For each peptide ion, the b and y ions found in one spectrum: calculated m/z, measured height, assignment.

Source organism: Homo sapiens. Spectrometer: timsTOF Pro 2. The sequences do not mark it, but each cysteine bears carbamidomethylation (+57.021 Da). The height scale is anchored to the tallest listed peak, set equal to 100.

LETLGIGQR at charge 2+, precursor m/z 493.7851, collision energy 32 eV
243.134 28 b2; 344.182 39 b3; 360.199 38 y3; 473.283 27 y4; 530.305 100 y5; 643.389 45 y6; 744.436 37 y7; 873.479 58 y8

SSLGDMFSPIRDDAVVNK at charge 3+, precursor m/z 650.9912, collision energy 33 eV
261.156 73 y2; 360.224 34 y3; 459.293 52 y4; 460.204 36 b5; 530.330 43 y5; 607.330 59 y11++; 680.865 100 y12++; 746.385 20 y13++; 803.898 68 y14++; 832.409 65 y15++
888.951 50 y16++; 932.467 83 y17++; 1035.482 52 b10; 1126.621 15 y10; 1306.610 41 b12

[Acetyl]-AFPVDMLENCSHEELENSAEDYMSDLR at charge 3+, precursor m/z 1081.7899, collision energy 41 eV
358.176 70 b3; 490.262 84 y4; 572.271 80 b5; 621.302 31 y5; 703.312 82 b6; 784.366 67 y6; 816.396 56 b7; 851.348 47 b14++; 899.393 48 y7; 907.890 100 b15++
945.439 44 b8; 1028.435 48 y8; 1029.433 90 b17++; 1059.482 93 b9; 1072.949 80 b18++; 1099.472 29 y9; 1214.487 79 y20++; 1271.029 56 y21++; 1300.547 39 y11; 1336.549 32 y22++
1394.063 56 y23++; 1429.590 59 y12; 1443.597 50 y24++; 1492.123 47 y25++

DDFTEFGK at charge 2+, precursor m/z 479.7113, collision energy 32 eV
204.134 100 y2; 351.203 65 y3; 378.130 82 b3; 480.245 87 y4; 581.293 73 y5; 728.361 63 y6

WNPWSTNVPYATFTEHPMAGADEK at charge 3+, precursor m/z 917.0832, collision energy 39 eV
301.130 32 b2; 391.182 100 y3; 398.182 53 b3; 519.241 71 y5; 584.262 82 b4; 590.278 52 y6; 671.294 94 b5; 818.371 32 y8; 834.372 81 y15++; 882.898 75 y16++
955.430 49 y9; 985.453 12 b8; 989.454 89 y18++; 1039.978 78 y19++; 1083.494 75 y20++; 1084.473 28 y10; 1176.534 73 y21++; 1225.060 92 y22++; 1332.589 68 y12; 1667.737 39 y15

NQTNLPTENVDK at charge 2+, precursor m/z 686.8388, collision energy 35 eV
243.109 41 b2; 262.140 25 y2; 344.156 34 b3; 361.208 39 y3; 458.199 23 b4; 475.251 44 y4; 571.283 41 b5; 604.294 23 y5; 705.341 21 y6; 769.384 33 b7
802.394 100 y7; 915.478 45 y8; 1029.521 25 y9; 1130.569 11 y10

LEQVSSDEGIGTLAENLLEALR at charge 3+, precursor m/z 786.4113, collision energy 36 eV
288.203 79 y2; 359.240 44 y3; 371.193 70 b3; 414.751 62 y7++; 470.261 69 b4; 488.283 63 y4; 557.293 53 b5; 571.332 81 y10++; 601.367 59 y5; 644.325 77 b6
714.451 75 y6; 828.494 100 y7; 888.395 54 b8; 944.487 35 y18++; 945.416 43 b9; 957.536 14 y8; 1028.573 63 y9; 1058.500 70 b10; 1115.521 19 b11; 1141.658 32 y10
1216.569 40 b12; 1299.727 36 y12

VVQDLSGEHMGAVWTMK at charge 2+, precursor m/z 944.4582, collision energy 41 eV
442.230 100 b4; 555.314 100 b5; 565.280 12 y4; 642.346 43 b6; 792.407 34 y7; 828.410 65 b8; 965.469 40 b9; 1060.507 23 y9; 1224.568 55 b12; 1333.603 42 y12
1446.687 38 y13

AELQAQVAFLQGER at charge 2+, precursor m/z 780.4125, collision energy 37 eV
314.171 45 b3; 361.183 76 y3; 442.230 100 b4; 489.242 84 y4; 513.267 27 b5; 602.326 53 y5; 641.325 25 b6; 740.394 62 b7; 749.394 82 y6; 811.431 40 b8
820.431 30 y7; 919.500 62 y8; 1047.558 21 y9; 1118.595 9 y10

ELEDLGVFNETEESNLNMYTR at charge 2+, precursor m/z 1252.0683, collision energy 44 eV
276.167 100 y2; 439.230 57 y3; 487.203 94 b4; 570.270 12 y4; 600.288 79 b5; 657.309 97 b6; 684.313 86 y5; 756.377 68 b7; 998.472 57 y8; 1127.515 44 y9
1256.558 71 y10; 1600.691 36 y13

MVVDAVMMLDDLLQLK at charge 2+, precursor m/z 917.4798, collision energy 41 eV
614.424 92 y5; 615.317 100 b6; 844.477 51 y7; 957.562 55 y8; 1088.602 40 y9; 1219.642 67 y10; 1389.748 43 y12

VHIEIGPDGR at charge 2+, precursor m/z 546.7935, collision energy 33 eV
232.140 14 y2; 237.135 36 b2; 347.167 2 y3; 350.219 25 b3; 444.220 12 y4; 479.261 19 b4; 501.242 43 y5; 592.345 2 b5; 614.326 44 y6; 649.367 5 b6
743.368 82 y7; 746.420 2 b7; 856.452 100 y8; 861.446 2 b8; 918.468 1 b9; 993.511 3 y9

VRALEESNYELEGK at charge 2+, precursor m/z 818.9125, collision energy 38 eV
256.177 67 b2; 333.177 84 y3; 446.261 71 y4; 569.341 39 b5; 575.304 68 y5; 698.383 74 b6; 738.367 67 y6; 852.410 48 y7; 899.458 100 b8; 939.442 49 y8
1062.521 9 b9; 1068.484 31 y9; 1191.564 21 b10; 1304.648 61 b11; 1433.691 32 b12; 1490.712 33 b13